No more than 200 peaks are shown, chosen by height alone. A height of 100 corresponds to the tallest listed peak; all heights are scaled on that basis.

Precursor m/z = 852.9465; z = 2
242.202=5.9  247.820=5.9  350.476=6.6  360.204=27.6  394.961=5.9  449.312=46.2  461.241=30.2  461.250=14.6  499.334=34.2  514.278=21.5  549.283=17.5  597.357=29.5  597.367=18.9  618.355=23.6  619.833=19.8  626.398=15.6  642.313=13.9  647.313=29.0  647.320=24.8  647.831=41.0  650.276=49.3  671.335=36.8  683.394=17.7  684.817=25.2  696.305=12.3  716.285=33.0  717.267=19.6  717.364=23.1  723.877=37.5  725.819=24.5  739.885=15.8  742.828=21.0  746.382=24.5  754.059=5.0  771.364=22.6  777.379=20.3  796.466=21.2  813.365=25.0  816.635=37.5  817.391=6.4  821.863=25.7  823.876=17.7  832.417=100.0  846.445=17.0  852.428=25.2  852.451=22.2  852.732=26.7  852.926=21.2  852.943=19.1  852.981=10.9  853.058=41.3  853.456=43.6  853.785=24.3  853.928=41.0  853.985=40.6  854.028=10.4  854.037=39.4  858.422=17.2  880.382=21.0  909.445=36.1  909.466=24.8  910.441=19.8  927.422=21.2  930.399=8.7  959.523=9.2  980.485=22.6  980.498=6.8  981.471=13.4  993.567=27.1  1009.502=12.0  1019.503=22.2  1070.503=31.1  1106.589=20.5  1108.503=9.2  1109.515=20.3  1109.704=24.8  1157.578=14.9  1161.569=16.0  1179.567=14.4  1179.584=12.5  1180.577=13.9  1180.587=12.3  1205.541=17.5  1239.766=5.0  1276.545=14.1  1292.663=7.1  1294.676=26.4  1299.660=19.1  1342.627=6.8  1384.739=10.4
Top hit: LVEALAQAYVGESQAR (0.90)
Modifications: none; Elemental formula: C74H121N21O25; Precursor error: -3.4 ppm; Matched intensity: 13%; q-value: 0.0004; Protein: Ferritin-like diiron domain-containing protein (NEF87_002171, A0ABY6HTK6); Protein positions: 21-36; Precursor neutral mass: 1703.878 Da; Order taken from the database: L1-A4, G11-E12, S13-R16
Matched peaks: 461.250 y_4+ | 647.313 y_6+ | 746.382 y_7+ | 909.445 y_8+ | 980.485 y_9+ | 1179.567 y_11+ | 1292.663 y_12+ | 597.357 b_6+ | 796.466 b_8+ | 959.523 b_9+ | 1161.569 y_11-H2O+ | 910.441 y_8+ iso1 | 1180.577 y_11+ iso1

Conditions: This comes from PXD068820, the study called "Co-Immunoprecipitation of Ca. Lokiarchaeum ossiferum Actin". Taxon: Candidatus Lokiarchaeum ossiferum. Conditions of this sample: material: formaldehyde-crosslinked cell lysate; treatment: anti-Lokiactin antibody pull-down; extract: immunoprecipitation, on-bead digest. Proteolysis: trypsin. Instrument = timsTOF HT.